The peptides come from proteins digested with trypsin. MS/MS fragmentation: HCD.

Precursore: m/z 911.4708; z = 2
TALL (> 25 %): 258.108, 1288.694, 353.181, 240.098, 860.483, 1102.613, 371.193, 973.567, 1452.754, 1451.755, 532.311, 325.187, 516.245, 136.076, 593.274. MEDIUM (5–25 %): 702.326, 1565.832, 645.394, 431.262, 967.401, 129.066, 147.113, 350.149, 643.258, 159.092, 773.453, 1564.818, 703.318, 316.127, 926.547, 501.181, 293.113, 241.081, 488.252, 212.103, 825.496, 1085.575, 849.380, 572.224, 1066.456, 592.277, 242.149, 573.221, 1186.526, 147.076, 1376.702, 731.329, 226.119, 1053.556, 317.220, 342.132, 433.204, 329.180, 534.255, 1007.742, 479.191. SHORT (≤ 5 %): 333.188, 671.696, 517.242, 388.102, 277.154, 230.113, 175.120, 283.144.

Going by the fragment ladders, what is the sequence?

The precursor has m/z 911.4708 and charge 2+, which gives a neutral mass of 1820.927 Da.

Start at 19.018 (water plus a proton) and follow the y series from the C-terminus:
y1 147.113: +128.095 = K
y3 317.220: +170.107 = tentatively A + V, or G + L/I, order unknown
y4 431.262: +114.042 = N
y5 532.311: +101.049 = T
y6 645.394: +113.083 = L/I
y7 773.453: +128.059 = Q
y8 860.483: +87.030 = S
y9 973.567: +113.084 = L/I
y10 1102.613: +129.046 = E
y11 1288.694: +186.081 = W
y12 1451.755: +163.061 = Y
Intact peptide (MH+) less the final y ion: 370.18 = a stretch that the mass alone does not identify

b series from the N-terminal end, starting value H+ (1.007):
b2 258.108: +257.101 = tentatively A + W, or C(+57.02) + P, or E + Q, order unknown
b3 371.193: +113.085 = L/I
b4 534.255: +163.062 = Y
b6 849.380: +315.125 = tentatively E + W, order unknown

Putting the steps together: {257.101}LYWELSQLTN{170.107}K. This is not a full sequence. Each L may be isoleucine.

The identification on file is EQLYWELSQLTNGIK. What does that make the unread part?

EQ weighs 257.101, for the gap of 257.101.
GI weighs 170.106, for the gap of 170.107.
Peptide mass: 1820.931 Da (calculated).

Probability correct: 0.99
Fragment annotation:
imm(Y)	136.076
y1	147.113
imm(W)	159.092
a2	230.113
b2-H2O	240.098
b2-NH3	241.081
int QL	242.149
b2	258.108
int LY	277.154
int WE	316.127
y3	317.220
int LSQ	329.180
int YW	350.149
b3-H2O	353.181
b3	371.193
y4	431.262
int YWE	479.191
b4-H2O	516.245
y5	532.311
b4	534.255
int LYWE	592.277
y6	645.394
b5-H2O	702.326
y7	773.453
b6	849.380
y8	860.483
y9	973.567
y10	1102.613
y11	1288.694
y12	1451.755
y12 13C	1452.754